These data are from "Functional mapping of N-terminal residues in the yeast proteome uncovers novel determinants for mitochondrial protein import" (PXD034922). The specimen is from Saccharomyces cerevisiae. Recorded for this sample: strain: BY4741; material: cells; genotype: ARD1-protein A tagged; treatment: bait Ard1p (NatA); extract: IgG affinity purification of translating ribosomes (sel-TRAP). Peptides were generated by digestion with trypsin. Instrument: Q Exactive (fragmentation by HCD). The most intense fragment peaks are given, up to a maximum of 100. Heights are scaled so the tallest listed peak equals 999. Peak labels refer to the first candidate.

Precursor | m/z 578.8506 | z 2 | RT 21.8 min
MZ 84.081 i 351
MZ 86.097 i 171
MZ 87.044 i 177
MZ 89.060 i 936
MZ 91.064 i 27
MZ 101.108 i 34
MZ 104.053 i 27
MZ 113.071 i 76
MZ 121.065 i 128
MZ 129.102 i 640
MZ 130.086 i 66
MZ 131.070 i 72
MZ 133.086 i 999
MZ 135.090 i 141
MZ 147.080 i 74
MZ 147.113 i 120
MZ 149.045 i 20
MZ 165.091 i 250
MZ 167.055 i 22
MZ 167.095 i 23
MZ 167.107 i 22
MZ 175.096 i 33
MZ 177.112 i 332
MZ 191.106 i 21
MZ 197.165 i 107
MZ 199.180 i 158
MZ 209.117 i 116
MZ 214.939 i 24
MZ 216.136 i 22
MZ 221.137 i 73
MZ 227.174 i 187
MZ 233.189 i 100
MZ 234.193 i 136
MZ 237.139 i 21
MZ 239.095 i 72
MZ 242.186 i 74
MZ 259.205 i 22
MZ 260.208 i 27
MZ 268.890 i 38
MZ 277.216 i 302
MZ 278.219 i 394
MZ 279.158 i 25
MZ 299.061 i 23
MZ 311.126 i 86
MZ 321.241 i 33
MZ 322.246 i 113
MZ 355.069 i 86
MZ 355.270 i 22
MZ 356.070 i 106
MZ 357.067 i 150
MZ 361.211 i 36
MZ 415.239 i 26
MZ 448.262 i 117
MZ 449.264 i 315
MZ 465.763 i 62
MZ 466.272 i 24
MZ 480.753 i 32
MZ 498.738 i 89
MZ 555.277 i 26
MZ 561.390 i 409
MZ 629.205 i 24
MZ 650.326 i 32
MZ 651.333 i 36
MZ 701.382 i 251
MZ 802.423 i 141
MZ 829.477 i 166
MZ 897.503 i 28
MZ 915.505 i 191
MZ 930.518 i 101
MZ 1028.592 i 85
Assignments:
y1 +K	147.113
y6	701.382
y7 +T	802.423
y8 +L	915.505
y9 +I	1028.592
b2 +KI	242.186
b3 +L	355.270
b8	897.503
y1-H2O	129.102
y1-NH3	130.086
a1	101.108
immonium K-NH3	84.081
immonium L/I	86.097
Proposed sequence: KILTPESQLK
P(correct): 85%
Competing matches: nothing close
Molecular formula: C52H93N13O16
Monoisotopic mass: 1155.6863 Da
Mass error: +0.3 ppm
Share of listed intensity explained: 23%
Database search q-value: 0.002
Order taken from the database: P5-Q8